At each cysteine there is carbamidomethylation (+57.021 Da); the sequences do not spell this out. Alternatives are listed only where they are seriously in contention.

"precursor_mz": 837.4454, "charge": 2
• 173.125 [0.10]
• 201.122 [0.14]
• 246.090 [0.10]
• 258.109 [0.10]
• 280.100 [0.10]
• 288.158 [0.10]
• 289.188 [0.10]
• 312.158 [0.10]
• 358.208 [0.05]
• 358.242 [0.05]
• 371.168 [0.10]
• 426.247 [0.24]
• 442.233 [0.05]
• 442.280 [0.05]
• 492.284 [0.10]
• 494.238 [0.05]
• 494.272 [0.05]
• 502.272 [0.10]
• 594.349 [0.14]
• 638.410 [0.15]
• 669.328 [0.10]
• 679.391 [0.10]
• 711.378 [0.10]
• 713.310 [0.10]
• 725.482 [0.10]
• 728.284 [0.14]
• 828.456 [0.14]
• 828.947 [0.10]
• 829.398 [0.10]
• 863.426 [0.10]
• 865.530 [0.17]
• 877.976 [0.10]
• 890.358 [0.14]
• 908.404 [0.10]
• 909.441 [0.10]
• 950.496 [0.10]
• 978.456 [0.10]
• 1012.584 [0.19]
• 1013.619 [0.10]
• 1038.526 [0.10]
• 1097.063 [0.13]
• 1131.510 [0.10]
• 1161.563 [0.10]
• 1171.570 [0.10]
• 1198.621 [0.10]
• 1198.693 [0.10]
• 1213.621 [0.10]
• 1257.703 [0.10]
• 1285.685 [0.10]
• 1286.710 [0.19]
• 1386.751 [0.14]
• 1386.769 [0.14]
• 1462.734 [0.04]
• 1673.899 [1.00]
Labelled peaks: y(3) 289.19; y(4) 426.25; y(6) 638.41; y(8) 865.53; y(9) 1012.58; y(12) 1285.69; y(13) 1386.75; b(3) 288.16; y(2)-NH3 201.12; prec-H2O^2 828.46; prec-NH3^2 828.95; prec 1673.90
Best hit: SSLTSDAFVQLVHAAK, probable, 90%
Modified residues: none
Elemental formula: C74H120N20O24
Calculated mass: 1672.8784 Da
Error: -1.3 ppm
Backbone bonds with an ion: 7 of 15
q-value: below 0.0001

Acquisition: Digestion was done with trypsin. The spectra were recorded on TripleTOF 6600+.